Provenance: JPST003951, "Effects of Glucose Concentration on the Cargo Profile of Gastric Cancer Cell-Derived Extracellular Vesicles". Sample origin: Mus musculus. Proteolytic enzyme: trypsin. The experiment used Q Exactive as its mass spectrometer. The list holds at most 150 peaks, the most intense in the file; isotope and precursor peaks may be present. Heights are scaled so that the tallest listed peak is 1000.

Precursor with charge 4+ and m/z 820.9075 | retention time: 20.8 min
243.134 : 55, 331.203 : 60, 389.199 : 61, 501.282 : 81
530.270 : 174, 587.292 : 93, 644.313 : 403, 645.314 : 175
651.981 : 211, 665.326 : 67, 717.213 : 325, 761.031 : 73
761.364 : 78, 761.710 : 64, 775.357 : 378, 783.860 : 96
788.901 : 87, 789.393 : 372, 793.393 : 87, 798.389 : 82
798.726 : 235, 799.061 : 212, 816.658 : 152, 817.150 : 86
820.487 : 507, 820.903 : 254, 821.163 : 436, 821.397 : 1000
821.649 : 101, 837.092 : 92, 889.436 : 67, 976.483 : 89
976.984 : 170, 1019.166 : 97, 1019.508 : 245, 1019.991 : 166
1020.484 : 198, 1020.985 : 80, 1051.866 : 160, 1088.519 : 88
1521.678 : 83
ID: GAPPAREPELSHSGSERPEHTGLLMGGPSGGGR, 90%
Modifications: none
Elemental formula: C136H218N46O47S
Intensity explained: 39%
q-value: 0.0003
Taxon: Mus musculus
Matched peaks:
- y(6), 530.27
- y(7), 587.29
- y(8), 644.31
- y(8) M+1, 645.31
- b(13)^2+, 665.33
- y(9), 775.36
- b(23)^3+, 798.39
- precursor-NH3^4+, 816.66
- precursor^4+, 820.90
- y(20)^2+, 976.48
- y(20)^2+ M+1, 976.98
- y(30)^3+, 1019.17
- y(30)^3+ M+1, 1019.51
- y(21)^2+, 1019.99
- y(21)^2+ M+1, 1020.48
- y(21)^2+ M+2, 1020.99
- y(22)^2+, 1088.52